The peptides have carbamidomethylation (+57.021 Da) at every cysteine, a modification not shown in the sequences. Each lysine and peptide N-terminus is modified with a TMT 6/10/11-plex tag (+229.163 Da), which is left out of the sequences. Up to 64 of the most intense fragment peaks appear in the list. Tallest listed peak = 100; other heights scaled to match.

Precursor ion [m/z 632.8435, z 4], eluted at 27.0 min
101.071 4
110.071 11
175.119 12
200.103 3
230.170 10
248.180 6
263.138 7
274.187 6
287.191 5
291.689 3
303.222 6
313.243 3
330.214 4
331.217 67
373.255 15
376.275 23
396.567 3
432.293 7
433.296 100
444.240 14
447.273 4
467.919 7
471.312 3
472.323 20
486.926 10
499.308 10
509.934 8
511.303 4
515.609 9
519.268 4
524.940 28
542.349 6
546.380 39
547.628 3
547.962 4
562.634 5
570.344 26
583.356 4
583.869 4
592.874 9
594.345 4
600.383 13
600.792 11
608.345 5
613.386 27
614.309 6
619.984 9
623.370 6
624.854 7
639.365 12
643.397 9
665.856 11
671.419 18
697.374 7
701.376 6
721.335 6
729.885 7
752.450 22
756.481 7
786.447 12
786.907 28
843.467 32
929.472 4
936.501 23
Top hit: ALGATIHQGHDAGNLGDAQVVVR
Posterior probability: 99%
Mods: only the fixed ones | Bond coverage: 19 of 22 | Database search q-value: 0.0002 | Protein match: UDP-N-acetylmuramate--L-alanine ligase (murC, A0ABX6NFP6) | Position in protein: 49-71 | Neutral mass: 2527.345 Da
Identified fragments:
* 175.119 = y(1) +R
* 274.187 = y(2) +V
* 373.255 = y(3) +V
* 472.323 = y(4) +V
* 600.383 = y(5) +Q
* 671.419 = y(6) +A
* 786.447 = y(7) +D
* 843.467 = y(8) +G
* 471.312 = b(3) +ALG
* 542.349 = b(4) +A
* 643.397 = b(5) +T
* 756.481 = b(6) +I
* 447.273 = b(7)^2 +H
* 511.303 = b(8)^2 +Q
* 608.345 = b(10)^2 +GH
* 665.856 = b(11)^2 +D
* 444.240 = b(11)^3
* 701.376 = b(12)^2 +A
* 467.919 = b(12)^3
* 729.885 = b(13)^2 +G
* 486.926 = b(13)^3
* 786.907 = b(14)^2 +N
* 524.940 = b(14)^3
* 562.634 = b(15)^3 +L
* 929.472 = b(17)^2 +GD
* 619.984 = b(17)^3
* 583.356 = y(5)-17
* 101.071 = immonium Q
* 110.071 = immonium H
* 230.170 = cleaved tag

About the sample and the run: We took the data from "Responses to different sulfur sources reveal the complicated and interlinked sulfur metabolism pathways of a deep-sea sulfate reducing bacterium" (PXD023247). The sample comes from Oceanidesulfovibrio marinus. The sample: run type: fraction series; strain: CS1; material: cells. Proteins were cut into peptides with trypsin. Tandem mass spectra were obtained on Q Exactive Plus by means of HCD fragmentation.